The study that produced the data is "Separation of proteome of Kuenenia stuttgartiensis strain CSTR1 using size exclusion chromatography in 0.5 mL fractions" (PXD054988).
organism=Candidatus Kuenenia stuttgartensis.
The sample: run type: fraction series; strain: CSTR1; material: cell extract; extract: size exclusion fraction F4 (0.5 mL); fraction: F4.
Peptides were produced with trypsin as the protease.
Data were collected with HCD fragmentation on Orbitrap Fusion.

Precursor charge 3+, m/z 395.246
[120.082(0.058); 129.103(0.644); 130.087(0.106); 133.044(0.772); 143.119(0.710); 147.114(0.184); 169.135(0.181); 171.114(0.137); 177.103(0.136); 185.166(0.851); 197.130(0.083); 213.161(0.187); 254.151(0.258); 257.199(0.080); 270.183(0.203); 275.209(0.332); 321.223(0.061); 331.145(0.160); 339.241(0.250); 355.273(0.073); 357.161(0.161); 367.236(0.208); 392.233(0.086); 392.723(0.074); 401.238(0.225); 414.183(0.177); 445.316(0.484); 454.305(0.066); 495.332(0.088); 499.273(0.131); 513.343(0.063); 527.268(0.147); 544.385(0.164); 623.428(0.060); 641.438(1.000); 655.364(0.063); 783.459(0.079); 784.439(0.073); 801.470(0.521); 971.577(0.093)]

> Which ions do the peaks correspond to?
147.114 y1, 275.209 y2, 445.316 y4, 544.385 y5, 641.438 y6, 321.223 y6²⁺, 801.470 y7, 401.238 y7²⁺, 971.577 y9, 213.161 b2, 270.183 b3, 129.103 y1-H2O, 130.087 y1-NH3, 257.199 y2-H2O, 784.439 y7-NH3, 392.723 y7-NH3²⁺, 185.166 a2, 143.119 internal GI-CO, 169.135 internal PV-CO, 171.114 internal GI, 197.130 internal PV, 254.151 internal PVG, 331.145 internal GIC(cam), 357.161 internal C(cam)PV, 367.236 internal PVGI, 414.183 internal C(cam)PVG, 495.332 internal PVGIK, 133.044 Imm-C(cam)

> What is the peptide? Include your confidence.
- IVGIC(cam)PVGIKK - confident